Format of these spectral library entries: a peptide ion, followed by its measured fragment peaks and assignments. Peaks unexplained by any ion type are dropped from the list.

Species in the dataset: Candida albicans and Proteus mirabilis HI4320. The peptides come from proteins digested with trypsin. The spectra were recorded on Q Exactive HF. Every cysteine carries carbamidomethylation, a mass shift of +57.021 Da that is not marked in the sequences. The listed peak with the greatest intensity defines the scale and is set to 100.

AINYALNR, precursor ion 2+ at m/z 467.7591
(157.133 100.00) [a2]
(750.389 52.44) [y6]
(175.119 43.51) [y1]
(473.284 36.52) [y4]
(136.075 31.69) [Y immonium]
(185.128 23.46) [b2]
(636.347 20.21) [y5]
(402.246 19.04) [y3]
(250.119 18.74) [int(NY-CO)]
(349.151 18.55) [int(NYA)]
(272.136 17.76) [y2-NH3]
(278.112 16.20) [int(NY)]
(733.363 15.05) [y6-NH3]
(158.092 13.20) [y1-NH3]
(289.161 12.48) [y2]
(228.134 11.05) [int(IN)]
(200.139 7.12) [int(IN-CO)]
(299.172 6.78) [b3]
(385.218 6.41) [y3-NH3]
(235.107 3.27) [int(YA)]
Estimated probability: 99%

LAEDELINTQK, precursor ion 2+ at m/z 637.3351
(129.103 100.00) [y1-H2O]
(157.134 33.89) [a2]
(185.128 20.86) [b2]
(490.263 17.59) [y4]
(603.348 8.84) [y5]
(147.113 8.82) [y1]
(130.087 7.49) [y1-NH3]
(376.220 7.41) [y3]
(716.429 6.62) [y6]
(473.240 6.29) [y4-NH3]
(258.146 5.51) [y2-NH3]
(1089.530 4.75) [y9]
Estimated probability: 99%

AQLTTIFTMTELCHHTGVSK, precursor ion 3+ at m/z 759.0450
(200.103 100.00) [b2]
(183.077 52.88) [b2-NH3]
(187.144 28.86) [int(LT-CO)]
(120.081 21.58) [F immonium]
(215.140 21.42) [int(LT)]
(628.343 18.90) [y6]
(197.129 16.88) [int(LT-H2O)]
(234.145 16.64) [y2]
(185.092 16.48) [int(TT-H2O)]
(129.102 14.90) [y1-H2O]
(1268.604 14.87) [y11]
(313.188 13.44) [b3]
(390.234 12.43) [y4]
(491.281 10.32) [y5]
(221.129 10.28) [int(FT-CO)]
(249.124 10.05) [int(FT)]
(130.087 10.01) [y1-NH3]
(925.437 9.91) [y8]
(261.160 9.56) [int(IF)]
(203.103 9.36) [int(TT)]
(765.396 9.06) [y7]
(1038.502 8.58) [y9]
(1500.694 7.34) [y13]
(233.165 7.29) [int(IF-CO)]
(157.097 7.26) [int(GV)]
(147.113 6.00) [y1]
(316.187 5.36) [y3-NH3]
(275.125 5.03) [int(HH)]
Estimated probability: 99%